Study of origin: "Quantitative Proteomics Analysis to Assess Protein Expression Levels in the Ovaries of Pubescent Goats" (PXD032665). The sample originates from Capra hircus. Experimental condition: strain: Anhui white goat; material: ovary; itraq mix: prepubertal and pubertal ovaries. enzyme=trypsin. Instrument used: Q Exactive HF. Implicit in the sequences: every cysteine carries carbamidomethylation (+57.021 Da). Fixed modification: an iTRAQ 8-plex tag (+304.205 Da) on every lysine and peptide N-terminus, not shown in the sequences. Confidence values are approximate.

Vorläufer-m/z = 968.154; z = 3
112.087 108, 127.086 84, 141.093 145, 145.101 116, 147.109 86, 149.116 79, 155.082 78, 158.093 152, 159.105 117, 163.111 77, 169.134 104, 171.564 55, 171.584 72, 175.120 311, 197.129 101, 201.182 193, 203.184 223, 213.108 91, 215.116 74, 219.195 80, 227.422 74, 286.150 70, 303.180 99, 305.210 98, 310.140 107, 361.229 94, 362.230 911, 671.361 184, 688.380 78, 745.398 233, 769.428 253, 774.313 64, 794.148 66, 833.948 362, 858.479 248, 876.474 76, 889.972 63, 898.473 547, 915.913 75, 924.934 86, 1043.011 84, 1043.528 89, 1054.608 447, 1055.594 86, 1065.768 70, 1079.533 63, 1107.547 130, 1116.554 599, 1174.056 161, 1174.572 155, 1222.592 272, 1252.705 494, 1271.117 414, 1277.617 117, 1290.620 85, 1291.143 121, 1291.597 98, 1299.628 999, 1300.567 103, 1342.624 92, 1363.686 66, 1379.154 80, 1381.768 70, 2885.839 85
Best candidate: GPPDFSSDEEREPTPVLGSGAAVAGR (99%)
Modified residues: only the fixed ones
Share of listed intensity explained: 62%
Backbone bonds with an ion: 16 of 25
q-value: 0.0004
Neutral mass: 2901.440 Da
Stretches of unproven order: S6-D8, P13-T14, P15-V16, S19-V23, A24-G25
Annotation:
362.230 b(1)
1116.554 y(22)(2+)
898.473 y(18)(2+)
1252.705 y(14)
1054.608 y(12)
1271.117 y(25)(2+)
833.948 y(17)(2+)
175.120 y(1)
1222.592 y(24)(2+)
769.428 y(16)(2+)
858.479 y(10)
745.398 y(9)
671.361 b(4)
1174.056 y(23)(2+)
158.093 y(1)-17
1107.547 b(8)
112.087 R-17 immonium
310.140 int PPD
169.134 int PV-28
197.129 int PV
303.180 y(3)
924.934 b(14)(2+)
1043.011 y(21)(2+)
688.380 y(8)
915.913 b(14)-18(2+)
215.116 y(2)-17
286.150 y(3)-17
1381.768 y(15)
889.972 y(18)-17(2+)
1079.533 b(17)(2+)